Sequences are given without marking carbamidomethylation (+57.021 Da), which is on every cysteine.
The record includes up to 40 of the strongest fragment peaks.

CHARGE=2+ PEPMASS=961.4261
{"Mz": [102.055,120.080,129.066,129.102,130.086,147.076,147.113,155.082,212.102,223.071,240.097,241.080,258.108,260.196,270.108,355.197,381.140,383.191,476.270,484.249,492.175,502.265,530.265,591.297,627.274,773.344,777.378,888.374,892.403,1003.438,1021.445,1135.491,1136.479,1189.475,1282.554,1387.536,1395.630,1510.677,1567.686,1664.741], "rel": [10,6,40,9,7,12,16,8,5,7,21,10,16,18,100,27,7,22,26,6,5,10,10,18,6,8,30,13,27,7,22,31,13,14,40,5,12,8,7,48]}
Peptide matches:
  EQPGDLFNEDWDSELK - high, 99%
Elemental formula: C84H120N20O32
Calculated monoisotopic mass: 1920.8378 Da
Bonds covered: 13 of 15
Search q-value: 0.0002
Neutral mass: 1920.838 Da
Assigned peaks: 147.11 = y1, 260.20 = y2, 476.27 = y4, 591.30 = y5, 777.38 = y6, 892.40 = y7, 1021.45 = y8, 1135.49 = y9, 1282.55 = y10, 1395.63 = y11, 1510.68 = y12, 1567.69 = y13, 1664.74 = y14, 258.11 = b2, 129.10 = y1-H2O, 130.09 = y1-NH3, 1003.44 = y8-H2O, 240.10 = b2-H2O, 241.08 = b2-NH3, 102.06 = a1, 155.08 = int. PG, 270.11 = int. PGD, 383.19 = int. PGDL, 120.08 = Imm-F

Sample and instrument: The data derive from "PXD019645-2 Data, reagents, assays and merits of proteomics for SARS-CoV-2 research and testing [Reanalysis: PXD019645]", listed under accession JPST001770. The proteins underwent trypsin digestion. The instrument was Orbitrap Fusion Lumos.